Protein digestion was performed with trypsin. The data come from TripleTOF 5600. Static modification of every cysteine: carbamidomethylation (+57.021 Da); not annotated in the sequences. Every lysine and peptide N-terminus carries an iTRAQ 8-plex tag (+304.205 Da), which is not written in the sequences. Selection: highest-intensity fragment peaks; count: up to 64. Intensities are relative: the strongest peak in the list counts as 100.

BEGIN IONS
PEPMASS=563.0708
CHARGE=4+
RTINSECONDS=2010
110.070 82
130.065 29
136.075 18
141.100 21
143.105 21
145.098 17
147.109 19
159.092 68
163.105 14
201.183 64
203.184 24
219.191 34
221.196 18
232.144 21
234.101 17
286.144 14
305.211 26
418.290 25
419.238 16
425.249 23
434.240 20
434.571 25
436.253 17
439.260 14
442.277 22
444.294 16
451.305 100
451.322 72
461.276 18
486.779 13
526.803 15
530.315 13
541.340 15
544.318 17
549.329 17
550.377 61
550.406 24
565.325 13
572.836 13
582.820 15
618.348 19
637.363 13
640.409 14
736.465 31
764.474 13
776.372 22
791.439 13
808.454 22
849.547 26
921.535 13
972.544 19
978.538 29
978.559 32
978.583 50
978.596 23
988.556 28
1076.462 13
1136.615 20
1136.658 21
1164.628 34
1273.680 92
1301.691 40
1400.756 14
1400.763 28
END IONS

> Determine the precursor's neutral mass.
Evaluating 4 × (m/z − 1.00728) gives 2248.254 Da.

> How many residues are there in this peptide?
The peptide is 13 residues long.

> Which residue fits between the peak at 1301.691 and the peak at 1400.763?
The spacing comes out at 99.072. That corresponds to valine (V), residue mass 99.068.

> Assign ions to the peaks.
451.322 (y1 +K), 550.377 (y2 +V), 736.465 (y3 +W), 849.547 (y4 +I), 808.454 (b4), 921.535 (b5 +L), 461.276 (b5^2), 978.559 (b6 +G), 1164.628 (b7 +W), 582.820 (b7^2), 1301.691 (b8 +H), 434.571 (b8^3), 1400.763 (b9 +V), 791.439 (b4-NH3), 110.070 (imm(H)), 159.092 (imm(W)), 305.211 (intact tag)

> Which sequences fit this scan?
RFEALGWHVIWVK
Match probability: 99%

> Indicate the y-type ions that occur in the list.
y1, y2, y3 and y4.

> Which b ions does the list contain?
b4, b5, b6, b7, b8 and b9.

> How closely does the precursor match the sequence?
Error in ppm: -24.6 (calculated m/z 563.0846).

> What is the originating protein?
transketolase (Ahy_B09g099515, A0A444XUY6), residues 302 to 314; number of other genes with the same peptide: 1.